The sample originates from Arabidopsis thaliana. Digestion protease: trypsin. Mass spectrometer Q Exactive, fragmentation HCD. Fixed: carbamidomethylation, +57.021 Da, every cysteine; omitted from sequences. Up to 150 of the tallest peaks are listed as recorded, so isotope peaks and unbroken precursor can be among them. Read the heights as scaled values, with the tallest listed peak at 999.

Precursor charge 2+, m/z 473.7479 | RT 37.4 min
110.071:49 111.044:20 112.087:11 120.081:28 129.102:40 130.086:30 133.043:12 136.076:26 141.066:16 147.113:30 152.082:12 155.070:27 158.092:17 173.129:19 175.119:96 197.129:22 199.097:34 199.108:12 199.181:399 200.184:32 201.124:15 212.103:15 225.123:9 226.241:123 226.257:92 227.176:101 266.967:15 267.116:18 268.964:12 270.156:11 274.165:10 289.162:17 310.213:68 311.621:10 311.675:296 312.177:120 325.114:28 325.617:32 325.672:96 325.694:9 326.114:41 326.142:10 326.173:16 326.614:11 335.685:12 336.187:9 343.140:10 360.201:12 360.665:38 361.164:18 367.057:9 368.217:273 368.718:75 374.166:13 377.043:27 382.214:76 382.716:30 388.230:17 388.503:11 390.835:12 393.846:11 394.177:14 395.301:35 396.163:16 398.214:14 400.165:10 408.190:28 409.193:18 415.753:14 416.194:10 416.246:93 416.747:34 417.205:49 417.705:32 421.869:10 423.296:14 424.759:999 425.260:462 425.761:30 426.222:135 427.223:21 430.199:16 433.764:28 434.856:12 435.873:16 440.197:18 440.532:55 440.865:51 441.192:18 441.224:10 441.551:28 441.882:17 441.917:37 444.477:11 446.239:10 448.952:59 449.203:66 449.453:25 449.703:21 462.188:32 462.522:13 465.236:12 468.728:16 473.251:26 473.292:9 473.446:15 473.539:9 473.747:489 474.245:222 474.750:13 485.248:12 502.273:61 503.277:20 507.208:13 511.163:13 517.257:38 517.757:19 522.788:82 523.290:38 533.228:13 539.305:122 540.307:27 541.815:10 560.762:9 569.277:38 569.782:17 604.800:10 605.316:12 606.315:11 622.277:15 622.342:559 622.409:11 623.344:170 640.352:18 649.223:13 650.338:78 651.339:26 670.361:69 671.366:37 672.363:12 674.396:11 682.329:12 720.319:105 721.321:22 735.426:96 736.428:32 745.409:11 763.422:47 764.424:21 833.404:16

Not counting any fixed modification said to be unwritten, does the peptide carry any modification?
Yes. Mods: phosphorylation on T3.

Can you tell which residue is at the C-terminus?
R, arginine.

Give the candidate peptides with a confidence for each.
LIT[Phospho]LNHR
Confidence in the match: 0.85
Other possibilities: ILT[Phospho]LNHR, probability 0.10

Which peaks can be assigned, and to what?
imm(H)	110.071
imm(R-NH3)	112.087
y1-NH3	158.092
y1	175.119
a2	199.181
a2+i	200.184
b2	227.176
y4(2+)	270.156
b3-H3PO4	310.213
y5-H3PO4(2+)	311.675
y5-H3PO4(2+)+i	312.177
y5(2+)	360.665
y5(2+)+i	361.164
y6-H3PO4(2+)	368.217
y6-H3PO4(2+)+i	368.718
b3	408.190
y6(2+)	417.205
y6(2+)+i	417.705
b4-H3PO4	423.296
parent-H3PO4(2+)	424.759
parent-H3PO4(2+)+i	425.260
parent-H3PO4(2+)+2i	425.761
y3	426.222
y3+i	427.223
parent-NH3(2+)	465.236
parent(2+)	473.747
parent(2+)+i	474.245
parent(2+)+2i	474.750
y4	539.305
y4+i	540.307
y5-H3PO4	622.342
y5-H3PO4+i	623.344
b6-H3PO4	674.396
y5	720.319
y5+i	721.321
y6-H3PO4	735.426
y6-H3PO4+i	736.428
y6	833.404

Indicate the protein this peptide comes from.
(thale cress) hypothetical protein (AT9943_LOCUS7267, A0A7G2EBR4), residues 455 to 461; it is shared, with other genes numbering 9.

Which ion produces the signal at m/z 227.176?
Peak at m/z 227.176, assigned b2: the first 2 residues (LI), charge 1+.